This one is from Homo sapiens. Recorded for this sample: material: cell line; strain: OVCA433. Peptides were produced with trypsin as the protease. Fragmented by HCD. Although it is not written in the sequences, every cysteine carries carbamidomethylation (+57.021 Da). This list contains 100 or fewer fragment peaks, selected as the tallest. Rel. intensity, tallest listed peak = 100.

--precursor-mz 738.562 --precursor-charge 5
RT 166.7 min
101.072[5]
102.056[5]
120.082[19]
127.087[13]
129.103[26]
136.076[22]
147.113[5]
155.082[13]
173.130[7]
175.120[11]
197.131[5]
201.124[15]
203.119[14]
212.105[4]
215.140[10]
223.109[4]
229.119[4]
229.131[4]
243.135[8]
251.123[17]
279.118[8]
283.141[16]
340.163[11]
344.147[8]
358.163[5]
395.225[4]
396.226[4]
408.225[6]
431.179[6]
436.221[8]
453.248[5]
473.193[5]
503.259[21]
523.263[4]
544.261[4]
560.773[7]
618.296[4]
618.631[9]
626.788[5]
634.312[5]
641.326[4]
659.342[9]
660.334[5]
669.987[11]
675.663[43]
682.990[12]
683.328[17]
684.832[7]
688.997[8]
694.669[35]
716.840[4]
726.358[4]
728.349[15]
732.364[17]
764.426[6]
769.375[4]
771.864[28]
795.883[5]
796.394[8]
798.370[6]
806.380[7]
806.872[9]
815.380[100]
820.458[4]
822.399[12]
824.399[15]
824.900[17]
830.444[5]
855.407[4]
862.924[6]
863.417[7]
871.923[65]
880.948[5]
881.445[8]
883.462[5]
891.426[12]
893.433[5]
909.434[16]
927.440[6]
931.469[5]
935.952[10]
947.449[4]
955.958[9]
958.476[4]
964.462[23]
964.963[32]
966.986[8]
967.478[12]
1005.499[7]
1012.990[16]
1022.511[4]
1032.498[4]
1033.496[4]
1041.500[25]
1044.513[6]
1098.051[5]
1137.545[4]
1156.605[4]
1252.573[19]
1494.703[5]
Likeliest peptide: KISENSYSLDDLEIGPGQLSSSTFDSEKNESRR
ID confidence: very high
Competing matches: none close
Chemical formula: C154H246N44O61; Calculated monoisotopic mass: 3687.7500 Da; Bonds covered: 22 of 32; Species: Homo sapiens; Measured neutral mass: 3687.774 Da; Stretches of unproven order: K1-S6, S26-E27, K28-R32
Peak identities: 101.07 [imm(Q)], 102.06 [imm(E)], 120.08 [imm(F)], 127.09 [GP-CO internal], 136.08 [imm(Y)], 155.08 [GP internal], 173.13 [IS-CO internal], 175.12 [y_1], 201.12 [IS internal], 212.11 [GPG internal], 215.14 [LE-CO internal], 229.12 [LD internal], 243.14 [LE internal], 283.14 [PGQ internal], 340.16 [GPGQ internal], 344.15 [LDD internal], 358.16 [DLE internal], 395.23 [y_6++], 396.23 [PGQL internal], 431.18 [SLDD internal], 473.19 [DDLE internal], 503.26 [y_8++], 560.77 [y_9++], 626.79 [b_11++], 634.31 [y_10++], 641.33 [b_6-H2O], 659.34 [b_6], 675.66 [y_18+++], 683.33 [b_12++], 684.83 [y_11++], 694.67 [y_19+++], 728.35 [y_12++], 732.36 [y_20+++], 771.86 [y_13++], 795.88 [b_14-NH3++], 806.38 [y_14-H2O++], 806.87 [y_14-NH3++], 815.38 [y_14++], 822.40 [b_7], 824.40 [b_15-NH3++], 824.90 [b_15-NH3++ isotope], 862.92 [y_15-H2O++], 863.42 [y_15-NH3++], 871.92 [y_15++], 881.45 [a_8], 891.43 [b_8-H2O], 909.43 [b_8], 935.95 [y_16++], 955.96 [y_17-NH3++], 964.46 [y_17++], 964.96 [b_18-H2O++], 1012.99 [y_18++], 1022.51 [b_9], 1032.50 [y_19-H2O++], 1041.50 [y_19++], 1098.05 [y_20++], 1137.55 [b_10], 1252.57 [b_11], 1494.70 [b_13]